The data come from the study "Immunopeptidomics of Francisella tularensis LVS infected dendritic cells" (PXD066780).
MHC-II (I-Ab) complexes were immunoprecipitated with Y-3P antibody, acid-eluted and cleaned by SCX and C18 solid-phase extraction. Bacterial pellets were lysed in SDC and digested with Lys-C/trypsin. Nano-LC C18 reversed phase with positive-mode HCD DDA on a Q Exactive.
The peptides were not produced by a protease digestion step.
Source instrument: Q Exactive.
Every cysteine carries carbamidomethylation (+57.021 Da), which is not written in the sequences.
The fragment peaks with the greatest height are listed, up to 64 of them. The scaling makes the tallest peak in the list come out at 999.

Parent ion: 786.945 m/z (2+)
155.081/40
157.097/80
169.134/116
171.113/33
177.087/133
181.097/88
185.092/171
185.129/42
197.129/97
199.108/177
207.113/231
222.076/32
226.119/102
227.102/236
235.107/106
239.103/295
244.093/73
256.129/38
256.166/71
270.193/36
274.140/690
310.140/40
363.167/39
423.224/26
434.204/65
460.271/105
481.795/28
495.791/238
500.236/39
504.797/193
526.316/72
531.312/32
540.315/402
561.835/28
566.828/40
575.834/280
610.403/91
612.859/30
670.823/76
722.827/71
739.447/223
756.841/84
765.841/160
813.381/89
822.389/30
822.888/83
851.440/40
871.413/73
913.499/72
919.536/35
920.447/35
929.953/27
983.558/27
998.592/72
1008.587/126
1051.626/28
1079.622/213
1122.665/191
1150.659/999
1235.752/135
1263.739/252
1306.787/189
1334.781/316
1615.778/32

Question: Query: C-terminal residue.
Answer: Glycine, i.e. G.

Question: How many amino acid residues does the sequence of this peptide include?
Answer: It contains 15 residues.

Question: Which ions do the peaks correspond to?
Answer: y2 +YG (239.103) | y3 +A (310.140) | y4 +I (423.224) | b2 +LR (270.193) | b5 +IIN (610.403) | b6 +E (739.447) | b9 +PTA (1008.587) | b9^2 (504.797) | b10 +A (1079.622) | b10^2 (540.315) | b11 +A (1150.659) | b11^2 (575.834) | b12 +I (1263.739) | b13 +A (1334.781) | b8-H2O (919.536) | b8-H2O^2 (460.271) | b9-H2O^2 (495.791) | b10-H2O^2 (531.312) | b11-H2O^2 (566.828) | a10 (1051.626) | a11 (1122.665) | a12 (1235.752) | a13 (1306.787) | internal PT-CO (171.113) | internal PT-H2O (181.097) | internal AI (185.129) | internal PT (199.108) | internal AY-CO (207.113) | internal EP (227.102) | internal AY (235.107) | internal NE (244.093) | internal AAI (256.166)

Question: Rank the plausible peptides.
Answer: LRIINEPTAAAIAYG (0.99)

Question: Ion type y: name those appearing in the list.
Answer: y2, y3 and y4.

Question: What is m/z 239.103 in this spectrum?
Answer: m/z 239.103 is assigned as y2, that is, the last 2 residues (YG), charge 1+.

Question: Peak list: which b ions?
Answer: b2, b5, b6, b9, b10, b11, b12 and b13.

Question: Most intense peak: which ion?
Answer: You are looking at b11 at m/z 1150.659, which corresponds to the first 11 residues (LRIINEPTAAA), charge 1+.